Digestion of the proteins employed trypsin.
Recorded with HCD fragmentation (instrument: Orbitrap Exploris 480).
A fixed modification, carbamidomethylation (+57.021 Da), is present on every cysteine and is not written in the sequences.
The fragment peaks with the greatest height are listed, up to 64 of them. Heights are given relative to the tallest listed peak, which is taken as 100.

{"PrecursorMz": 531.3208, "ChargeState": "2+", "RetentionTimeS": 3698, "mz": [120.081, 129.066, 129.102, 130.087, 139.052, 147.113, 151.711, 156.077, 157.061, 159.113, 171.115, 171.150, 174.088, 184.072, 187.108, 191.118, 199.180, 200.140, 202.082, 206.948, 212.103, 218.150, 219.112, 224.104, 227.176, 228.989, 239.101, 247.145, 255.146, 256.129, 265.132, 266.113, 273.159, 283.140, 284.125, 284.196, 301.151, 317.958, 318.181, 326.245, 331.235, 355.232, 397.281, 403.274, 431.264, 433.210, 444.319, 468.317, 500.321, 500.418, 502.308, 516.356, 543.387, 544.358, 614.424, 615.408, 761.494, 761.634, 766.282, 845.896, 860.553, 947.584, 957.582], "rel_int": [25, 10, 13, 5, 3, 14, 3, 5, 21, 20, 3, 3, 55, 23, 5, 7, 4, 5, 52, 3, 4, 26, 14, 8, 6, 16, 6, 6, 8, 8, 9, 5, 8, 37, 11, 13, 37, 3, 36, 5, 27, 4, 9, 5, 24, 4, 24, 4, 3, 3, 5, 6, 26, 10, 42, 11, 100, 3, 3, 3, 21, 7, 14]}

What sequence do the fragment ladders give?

The precursor has m/z 531.3208 and charge 2+, which gives a neutral mass of 1060.627 Da.

y series from the C-terminal end, starting value H2O + H+ (19.018):
y1 147.113: +128.095 = K
y2 218.150: +71.037 = A
y3 331.235: +113.085 = L/I
y4 444.319: +113.084 = L/I
y5 543.387: +99.068 = V
y6 614.424: +71.037 = A
y7 761.494: +147.070 = F
y8 860.553: +99.059 = V
y9 947.584: +87.031 = S
From: last y ion; to: whole peptide (MH+); difference: 114.05 = N

b series from the N-terminal end, starting value H+ (1.007):
b2 202.082: +201.075 = perhaps N + S (order unknown)
b3 301.151: +99.069 = V

Peptide matched to the spectrum: NSVFAVLLAK, computed mass 1060.628 Da. The ladders do not distinguish L from I.

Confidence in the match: 0.99
Identified fragments: y1 147.113, y2 218.150, y3 331.235, y4 444.319, y5 543.387, y6 614.424, y7 761.494, y8 860.553, y9 947.584, b2 202.082, b3 301.151, y1-H2O 129.102, y1-NH3 130.087, y2-H2O 200.140, b2-H2O 184.072, b3-H2O 283.140, b3-NH3 284.125, a2 174.088, a3 273.159, internal SV-CO 159.113, internal SV 187.108, internal FA-CO 191.118, internal LL-CO 199.180, internal FA 219.112, internal LL 227.176, internal VF 247.145, internal AVL 284.196, internal VFA 318.181, internal VLL 326.245, internal AVLL 397.281, internal FAVL 431.264, immonium F 120.081